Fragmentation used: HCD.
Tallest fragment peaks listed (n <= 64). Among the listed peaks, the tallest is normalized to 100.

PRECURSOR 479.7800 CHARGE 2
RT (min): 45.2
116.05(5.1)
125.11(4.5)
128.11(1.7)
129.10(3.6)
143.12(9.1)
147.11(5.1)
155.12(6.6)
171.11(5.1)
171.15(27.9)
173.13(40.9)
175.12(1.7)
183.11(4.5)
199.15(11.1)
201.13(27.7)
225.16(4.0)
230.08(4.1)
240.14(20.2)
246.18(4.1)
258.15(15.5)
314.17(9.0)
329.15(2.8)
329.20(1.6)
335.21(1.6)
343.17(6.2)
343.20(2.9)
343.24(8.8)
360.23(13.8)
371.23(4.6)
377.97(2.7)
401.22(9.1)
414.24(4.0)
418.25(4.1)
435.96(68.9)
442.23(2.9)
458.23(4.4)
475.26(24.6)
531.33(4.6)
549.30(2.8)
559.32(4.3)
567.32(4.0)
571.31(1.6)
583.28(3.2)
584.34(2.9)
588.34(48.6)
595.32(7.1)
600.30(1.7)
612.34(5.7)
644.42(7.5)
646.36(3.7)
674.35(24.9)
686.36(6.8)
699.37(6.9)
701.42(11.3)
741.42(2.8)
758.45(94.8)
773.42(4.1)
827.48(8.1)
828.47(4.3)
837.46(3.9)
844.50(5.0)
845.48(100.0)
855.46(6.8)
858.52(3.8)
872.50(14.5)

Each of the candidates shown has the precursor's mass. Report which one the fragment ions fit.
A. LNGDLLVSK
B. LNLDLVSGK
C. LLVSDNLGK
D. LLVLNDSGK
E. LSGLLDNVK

E. Matched fragment ions of the b and y series: 2 for A, 2 for B, 2 for C, 2 for D and 11 for E.

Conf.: 90%
Labelled peaks:
y1 147.11
y2 246.18
y3 360.23
y4 475.26
y5 588.34
y6 701.42
y7 758.45
y8 845.48
b2 201.13
b3 258.15
b4 371.23
y1-H2O 129.10
y3-NH3 343.20
y4-NH3 458.23
y5-NH3 571.31
y7-NH3 741.42
y8-H2O 827.48
y8-H2O++ 414.24
b2-H2O 183.11
b3-H2O 240.14
a2 173.13
a4 343.24
internal GL-CO 143.12
internal GL 171.11
internal DN 230.08
internal DNV 329.15
internal LDN 343.17
internal LDNV 442.23